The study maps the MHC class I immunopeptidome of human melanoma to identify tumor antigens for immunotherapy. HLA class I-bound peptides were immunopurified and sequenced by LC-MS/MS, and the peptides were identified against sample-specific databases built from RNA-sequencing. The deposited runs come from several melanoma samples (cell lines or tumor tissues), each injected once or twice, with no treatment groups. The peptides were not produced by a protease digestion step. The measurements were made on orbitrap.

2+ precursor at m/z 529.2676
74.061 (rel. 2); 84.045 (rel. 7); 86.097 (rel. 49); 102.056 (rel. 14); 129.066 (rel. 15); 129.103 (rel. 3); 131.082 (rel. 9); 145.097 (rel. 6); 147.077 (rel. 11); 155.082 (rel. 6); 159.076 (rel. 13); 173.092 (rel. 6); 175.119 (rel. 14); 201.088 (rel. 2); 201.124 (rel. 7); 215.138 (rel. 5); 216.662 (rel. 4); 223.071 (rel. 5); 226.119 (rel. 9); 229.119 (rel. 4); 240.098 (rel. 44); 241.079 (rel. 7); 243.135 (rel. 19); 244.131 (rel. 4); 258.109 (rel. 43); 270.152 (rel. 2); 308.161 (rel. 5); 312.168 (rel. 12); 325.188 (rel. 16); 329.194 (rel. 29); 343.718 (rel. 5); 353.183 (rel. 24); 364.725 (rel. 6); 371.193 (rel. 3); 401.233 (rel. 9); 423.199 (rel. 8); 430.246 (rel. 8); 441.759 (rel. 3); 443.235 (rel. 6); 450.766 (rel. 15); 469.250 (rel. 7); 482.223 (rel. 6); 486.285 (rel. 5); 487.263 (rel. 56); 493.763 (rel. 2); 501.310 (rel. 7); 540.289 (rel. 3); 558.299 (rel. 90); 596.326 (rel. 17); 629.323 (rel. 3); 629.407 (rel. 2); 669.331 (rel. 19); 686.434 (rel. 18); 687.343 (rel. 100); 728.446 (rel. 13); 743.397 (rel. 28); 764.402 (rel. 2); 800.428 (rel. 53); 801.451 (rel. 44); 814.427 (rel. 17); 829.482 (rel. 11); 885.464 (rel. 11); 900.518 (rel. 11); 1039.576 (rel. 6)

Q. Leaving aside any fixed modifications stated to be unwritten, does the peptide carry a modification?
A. Modifications to report: none.

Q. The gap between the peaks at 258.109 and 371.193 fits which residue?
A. Gap of 113.084 observed, consistent with residue mass 113.084 for leucine or isoleucine (L/I).

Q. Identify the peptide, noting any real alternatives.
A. EQIEAGTPGR [99%]

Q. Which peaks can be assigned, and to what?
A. 74.06 [Imm-T], 84.05 [Imm-E-H2O], 86.10 [Imm-L/I], 102.06 [a1], 129.07 [int. AG], 131.08 [int. GT-CO], 155.08 [int. PG], 159.08 [int. GT], 173.09 [int. EA-CO], 175.12 [y1], 201.09 [int. EA], 215.14 [int. IE-CO], 240.10 [b2-H2O], 241.08 [b2-NH3], 243.14 [int. IE], 258.11 [b2], 312.17 [y3-NH3], 329.19 [y3], 353.18 [b3-H2O], 371.19 [b3], 430.25 [y4], 469.25 [y5-H2O], 482.22 [b4-H2O], 487.26 [y5], 540.29 [y6-H2O], 558.30 [y6], 669.33 [y7-H2O], 687.34 [y7], 800.43 [y8]